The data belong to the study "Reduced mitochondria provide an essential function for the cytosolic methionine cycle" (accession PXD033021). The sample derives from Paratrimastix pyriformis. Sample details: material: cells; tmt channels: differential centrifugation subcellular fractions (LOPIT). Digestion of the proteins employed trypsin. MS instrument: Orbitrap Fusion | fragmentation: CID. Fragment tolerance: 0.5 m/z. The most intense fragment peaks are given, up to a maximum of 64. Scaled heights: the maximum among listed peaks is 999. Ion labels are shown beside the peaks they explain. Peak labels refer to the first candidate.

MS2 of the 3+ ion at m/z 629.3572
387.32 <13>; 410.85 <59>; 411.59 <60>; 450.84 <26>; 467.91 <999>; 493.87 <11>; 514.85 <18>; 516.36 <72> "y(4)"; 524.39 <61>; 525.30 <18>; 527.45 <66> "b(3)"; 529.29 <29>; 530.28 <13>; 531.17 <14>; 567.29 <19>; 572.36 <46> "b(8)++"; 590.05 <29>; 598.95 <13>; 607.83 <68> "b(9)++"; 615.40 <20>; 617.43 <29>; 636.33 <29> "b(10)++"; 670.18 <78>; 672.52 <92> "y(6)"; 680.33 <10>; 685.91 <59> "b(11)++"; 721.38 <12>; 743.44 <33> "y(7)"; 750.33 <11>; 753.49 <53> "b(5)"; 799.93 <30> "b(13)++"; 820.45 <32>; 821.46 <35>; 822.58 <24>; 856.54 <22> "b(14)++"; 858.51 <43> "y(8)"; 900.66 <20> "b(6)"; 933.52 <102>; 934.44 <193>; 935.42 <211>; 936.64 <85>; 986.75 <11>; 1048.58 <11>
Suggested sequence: (tmt)-LLAPEFQDAGVEVLR
Confidence: 0.90
Mods: a TMT 6/10/11-plex tag on the N-terminus
Monoisotopic mass: 1885.0512 Da
Share of listed intensity explained: 22%
Protein: DEAD-box ATP-dependent RNA helicase 6 (PAPYR_4172, A0ABQ8UKN7)
Organism: Paratrimastix pyriformis